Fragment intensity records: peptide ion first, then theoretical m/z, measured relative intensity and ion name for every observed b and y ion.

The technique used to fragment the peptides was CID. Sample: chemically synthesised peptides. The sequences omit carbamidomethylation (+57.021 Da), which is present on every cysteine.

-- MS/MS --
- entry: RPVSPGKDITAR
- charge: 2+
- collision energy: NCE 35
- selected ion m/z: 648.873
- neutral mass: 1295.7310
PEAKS
mz:460.288 int:999 <y4+>
mz:837.458 int:889 <b8+>
mz:1140.637 int:370 <y11+>
mz:857.484 int:140 <y8+>
mz:570.822 int:130 <y11++>
mz:1122.627 int:100 <b11+>
mz:575.315 int:90 <y5+>
mz:440.262 int:60 <b4+>
mz:722.431 int:60 <b7+>
mz:594.336 int:50 <b6+>
mz:703.410 int:50 <y6+>
mz:944.516 int:50 <y9+>
mz:472.762 int:40 <y9++>
mz:1043.584 int:40 <y10+>
mz:353.230 int:30 <b3+>
mz:429.246 int:30 <y8++>
mz:475.775 int:30 <b9++>
mz:561.817 int:30 <b11++>
mz:950.542 int:30 <b9+>
mz:246.156 int:20 <y2+>
mz:347.204 int:20 <y3+>
mz:352.208 int:20 <y6++>
mz:361.719 int:20 <b7++>
mz:522.296 int:20 <y10++>
mz:760.431 int:20 <y7+>
mz:254.161 int:10 <b2+>
mz:526.298 int:10 <b10++>
mz:1051.589 int:10 <b10+>

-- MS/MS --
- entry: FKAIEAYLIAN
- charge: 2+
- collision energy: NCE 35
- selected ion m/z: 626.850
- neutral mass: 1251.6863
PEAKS
mz:1049.603 int:999 <b9+>
mz:1120.640 int:652 <b10+>
mz:823.435 int:641 <b7+>
mz:936.519 int:431 <b8+>
mz:660.372 int:410 <b6+>
mz:593.329 int:400 <y5+>
mz:560.824 int:368 <b10++>
mz:430.266 int:358 <y4+>
mz:204.098 int:284 <y2+>
mz:525.305 int:252 <b9++>
mz:589.334 int:242 <b5+>
mz:460.292 int:231 <b4+>
mz:793.409 int:200 <y7+>
mz:664.366 int:147 <y6+>
mz:317.182 int:126 <y3+>
mz:295.171 int:95 <b5++>
mz:276.171 int:63 <b2+>
mz:347.208 int:63 <b3+>
mz:468.763 int:53 <b8++>
mz:977.530 int:42 <y9+>
mz:553.316 int:32 <y10++>
mz:330.689 int:21 <b6++>
mz:906.493 int:21 <y8+>

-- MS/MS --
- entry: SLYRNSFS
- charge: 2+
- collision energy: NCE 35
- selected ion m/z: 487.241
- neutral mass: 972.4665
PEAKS
mz:434.719 int:999 <b7++>
mz:773.358 int:753 <y6+>
mz:868.431 int:391 <b7+>
mz:721.363 int:232 <b6+>
mz:201.123 int:217 <b2+>
mz:387.182 int:217 <y6++>
mz:253.118 int:130 <y2+>
mz:520.288 int:116 <b4+>
mz:443.725 int:87 <y7++>
mz:610.294 int:87 <y5+>
mz:364.187 int:72 <b3+>
mz:454.193 int:72 <y4+>
mz:634.331 int:58 <b5+>
mz:340.150 int:43 <y3+>
mz:361.185 int:14 <b6++>

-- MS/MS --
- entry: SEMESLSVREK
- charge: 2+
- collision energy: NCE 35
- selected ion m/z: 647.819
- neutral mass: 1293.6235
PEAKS
mz:539.782 int:999 <y9++>
mz:818.473 int:759 <y7+>
mz:618.357 int:689 <y5+>
mz:731.441 int:320 <y6+>
mz:947.516 int:320 <y8+>
mz:432.257 int:220 <y3+>
mz:531.325 int:210 <y4+>
mz:1078.556 int:190 <y9+>
mz:217.082 int:140 <b2+>
mz:604.303 int:140 <y10++>
mz:348.122 int:130 <b3+>
mz:1148.525 int:130 <b10+>
mz:1019.483 int:110 <b9+>
mz:474.261 int:80 <y8++>
mz:477.165 int:70 <b4+>
mz:409.740 int:60 <y7++>
mz:510.245 int:40 <b9++>
mz:564.197 int:40 <b5+>
mz:574.766 int:40 <b10++>
mz:276.155 int:30 <y2+>
mz:677.281 int:20 <b6+>
mz:764.313 int:20 <b7+>

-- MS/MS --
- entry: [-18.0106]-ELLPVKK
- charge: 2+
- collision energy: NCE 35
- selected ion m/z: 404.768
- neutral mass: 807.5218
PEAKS
mz:471.329 int:999 <y4+>
mz:292.710 int:80 <y5++>
mz:236.168 int:70 <y4++>
mz:275.208 int:60 <y2+>
mz:338.207 int:60 <b3+>
mz:374.276 int:50 <y3+>
mz:147.113 int:30 <y1+>
mz:584.413 int:30 <y5+>
mz:435.260 int:20 <b4+>
mz:534.329 int:20 <b5+>
mz:225.123 int:10 <b2+>

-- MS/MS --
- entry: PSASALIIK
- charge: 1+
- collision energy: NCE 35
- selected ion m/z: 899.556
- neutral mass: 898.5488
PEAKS
mz:640.366 int:999 <b7+>
mz:527.282 int:799 <b6+>
mz:753.451 int:599 <b8+>
mz:486.365 int:110 <y4+>
mz:343.161 int:80 <b4+>
mz:414.198 int:80 <b5+>
mz:644.434 int:70 <y6+>
mz:373.281 int:60 <y3+>
mz:715.471 int:60 <y7+>
mz:802.503 int:40 <y8+>
mz:557.402 int:30 <y5+>

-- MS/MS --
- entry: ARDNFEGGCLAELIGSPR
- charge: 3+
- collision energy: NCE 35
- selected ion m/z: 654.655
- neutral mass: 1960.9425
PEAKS
mz:773.870 int:999 <b14++>
mz:802.380 int:979 <b15++>
mz:416.225 int:509 <y4+>
mz:359.204 int:350 <y3+>
mz:845.896 int:330 <b16++>
mz:717.328 int:270 <b13++>
mz:529.309 int:200 <y5+>
mz:596.264 int:130 <b11++>
mz:642.393 int:120 <y6+>
mz:272.172 int:90 <y2+>
mz:847.369 int:90 <b8+>
mz:771.436 int:70 <y7+>
mz:560.746 int:50 <b10++>
mz:842.473 int:50 <y8+>
mz:753.375 int:40 <y14++>
mz:733.326 int:30 <b6+>
mz:790.348 int:30 <b7+>
mz:504.204 int:20 <b9++>
mz:604.284 int:20 <b5+>
mz:660.786 int:20 <b12++>
mz:810.396 int:20 <y15++>
mz:1191.521 int:20 <b11+>
mz:586.808 int:10 <y11++>
mz:867.909 int:10 <y16++>
mz:894.423 int:10 <b17++>
mz:1007.400 int:10 <b9+>
mz:1120.484 int:10 <b10+>

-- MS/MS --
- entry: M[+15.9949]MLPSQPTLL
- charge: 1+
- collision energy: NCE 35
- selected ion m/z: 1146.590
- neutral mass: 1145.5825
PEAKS
mz:1015.495 int:999 <b9+>
mz:704.311 int:969 <b6+>
mz:755.430 int:829 <y7+>
mz:868.514 int:480 <y8+>
mz:902.411 int:160 <b8+>
mz:443.286 int:140 <y4+>
mz:392.167 int:80 <b3+>
mz:571.345 int:50 <y5+>
mz:658.377 int:40 <y6+>
mz:801.363 int:30 <b7+>
mz:489.220 int:20 <b4+>

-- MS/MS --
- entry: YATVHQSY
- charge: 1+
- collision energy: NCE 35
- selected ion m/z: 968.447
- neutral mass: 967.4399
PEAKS
mz:700.341 int:999 <b6+>
mz:534.231 int:639 <y4+>
mz:787.373 int:589 <b7+>
mz:572.283 int:480 <b5+>
mz:734.347 int:220 <y6+>
mz:633.299 int:100 <y5+>
mz:805.384 int:40 <y7+>
mz:397.172 int:20 <y3+>

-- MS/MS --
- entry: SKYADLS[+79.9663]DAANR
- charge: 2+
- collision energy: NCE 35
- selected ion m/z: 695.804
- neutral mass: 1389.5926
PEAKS
mz:565.262 int:999 <b5+>
mz:678.346 int:919 <b6+>
mz:431.236 int:789 <y4+>
mz:1175.473 int:679 <y10+>
mz:713.261 int:579 <y6+>
mz:450.235 int:410 <b4+>
mz:546.263 int:410 <y5+>
mz:826.345 int:390 <y7+>
mz:941.372 int:390 <y8+>
mz:1012.410 int:330 <y9+>
mz:379.198 int:290 <b3+>
mz:216.134 int:260 <b2+>
mz:960.371 int:260 <b8+>
mz:289.162 int:180 <y2+>
mz:360.199 int:170 <y3+>
mz:652.288 int:110 <y11++>
mz:1216.488 int:90 <b11+>
mz:588.240 int:70 <y10++>
mz:1102.445 int:60 <b10+>
mz:1031.408 int:50 <b9+>
mz:423.176 int:40 <b7++>
mz:506.708 int:40 <y9++>
mz:608.748 int:40 <b11++>
mz:413.676 int:30 <y7++>
mz:516.208 int:30 <b9++>
mz:339.676 int:20 <b6++>
mz:357.134 int:20 <y6++>
mz:471.190 int:20 <y8++>
mz:551.726 int:20 <b10++>
mz:845.344 int:20 <b7+>
mz:480.689 int:10 <b8++>

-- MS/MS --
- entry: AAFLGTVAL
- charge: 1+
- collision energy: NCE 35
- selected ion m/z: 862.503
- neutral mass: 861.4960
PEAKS
mz:660.372 int:999 <b7+>
mz:731.409 int:762 <b8+>
mz:573.361 int:184 <y6+>
mz:561.303 int:131 <b6+>
mz:720.429 int:131 <y7+>
mz:460.255 int:53 <b5+>
mz:403.234 int:26 <b4+>

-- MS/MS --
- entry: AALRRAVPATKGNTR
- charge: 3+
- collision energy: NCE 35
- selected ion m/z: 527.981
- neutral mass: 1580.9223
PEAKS
mz:447.231 int:999 <y4+>
mz:844.464 int:960 <y8+>
mz:507.788 int:862 <y10++>
mz:422.735 int:646 <y8++>
mz:676.374 int:588 <y6+>
mz:284.688 int:490 <b5++>
mz:575.326 int:470 <y5+>
mz:704.413 int:431 <b14++>
mz:320.206 int:353 <b6++>
mz:369.740 int:353 <b7++>
mz:653.889 int:313 <b13++>
mz:747.411 int:313 <y7+>
mz:504.309 int:294 <b10++>
mz:568.368 int:274 <b5+>
mz:338.690 int:196 <y6++>
mz:585.839 int:196 <y11++>
mz:453.785 int:157 <b9++>
mz:175.119 int:137 <y1+>
mz:943.532 int:118 <y9+>
mz:276.167 int:98 <y2+>
mz:374.209 int:98 <y7++>
mz:412.267 int:98 <b4+>
mz:418.267 int:98 <b8++>
mz:390.210 int:78 <y3+>
mz:596.867 int:78 <b12++>
mz:738.473 int:78 <b7+>
mz:288.167 int:59 <y5++>
mz:472.270 int:59 <y9++>
mz:639.405 int:59 <b6+>
mz:663.889 int:59 <y12++>
mz:1014.569 int:59 <y10+>
mz:720.431 int:39 <y13++>

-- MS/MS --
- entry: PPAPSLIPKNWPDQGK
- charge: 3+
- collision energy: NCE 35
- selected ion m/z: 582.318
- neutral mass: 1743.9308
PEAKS
mz:676.403 int:999 <b7+>
mz:824.446 int:789 <y15++>
mz:535.275 int:569 <y9++>
mz:544.273 int:569 <y5+>
mz:740.401 int:500 <y13++>
mz:707.380 int:430 <b13++>
mz:844.395 int:350 <y7+>
mz:563.319 int:310 <b6+>
mz:1069.542 int:250 <y9+>
mz:730.352 int:230 <y6+>
mz:775.920 int:220 <y14++>
mz:332.193 int:170 <y3+>
mz:648.359 int:130 <y11++>
mz:901.551 int:130 <b9+>
mz:508.300 int:110 <b10++>
mz:601.340 int:90 <b11++>
mz:266.150 int:80 <b3+>
mz:649.866 int:50 <b12++>
mz:799.920 int:50 <b15++>
mz:272.640 int:40 <y5++>
mz:450.235 int:40 <b5+>
mz:972.490 int:40 <y8+>
mz:422.701 int:30 <y7++>
mz:447.220 int:30 <y4+>
mz:591.817 int:30 <y10++>
mz:691.875 int:30 <y12++>
mz:195.113 int:20 <b2+>
mz:204.134 int:20 <y2+>
mz:451.279 int:20 <b9++>
mz:771.409 int:20 <b14++>
mz:773.456 int:20 <b8+>
mz:486.749 int:10 <y8++>
mz:1015.594 int:10 <b10+>
mz:1182.627 int:10 <y10+>